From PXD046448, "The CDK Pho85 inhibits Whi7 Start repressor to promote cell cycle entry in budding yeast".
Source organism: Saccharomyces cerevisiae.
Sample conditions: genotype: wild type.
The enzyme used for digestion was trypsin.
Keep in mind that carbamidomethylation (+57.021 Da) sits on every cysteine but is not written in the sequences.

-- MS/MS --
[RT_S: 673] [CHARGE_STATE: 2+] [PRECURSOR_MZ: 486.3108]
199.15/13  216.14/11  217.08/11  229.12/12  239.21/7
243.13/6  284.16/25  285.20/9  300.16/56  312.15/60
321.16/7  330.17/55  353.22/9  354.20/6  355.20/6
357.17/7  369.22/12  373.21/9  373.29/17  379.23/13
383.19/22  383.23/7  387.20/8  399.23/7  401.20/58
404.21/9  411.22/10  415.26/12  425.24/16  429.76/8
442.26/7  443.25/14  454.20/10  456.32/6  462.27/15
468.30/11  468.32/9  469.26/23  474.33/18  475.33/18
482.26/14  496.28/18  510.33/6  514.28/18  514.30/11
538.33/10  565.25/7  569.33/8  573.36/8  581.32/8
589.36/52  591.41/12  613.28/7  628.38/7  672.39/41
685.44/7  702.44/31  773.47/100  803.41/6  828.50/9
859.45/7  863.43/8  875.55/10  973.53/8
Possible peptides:
* VVAIDTLLK - 0.99
Modifications: none | Formula: C45H82N10O13 | Calculated monoisotopic mass: 970.6063 Da | Organism: Saccharomyces cerevisiae | Termini: one end was not made by the enzyme
Peak assignments: 199.15 is b2; 300.16 is int(AID); 312.15 is int(IDT-H2O); 330.17 is int(IDT); 373.29 is y3; 399.23 is int(VAID); 401.20 is int(AIDT); 443.25 is int(IDTL); 456.32 is y4-H2O; 474.33 is y4; 581.32 is b6-H2O; 589.36 is y5; 702.44 is y6; 773.47 is y7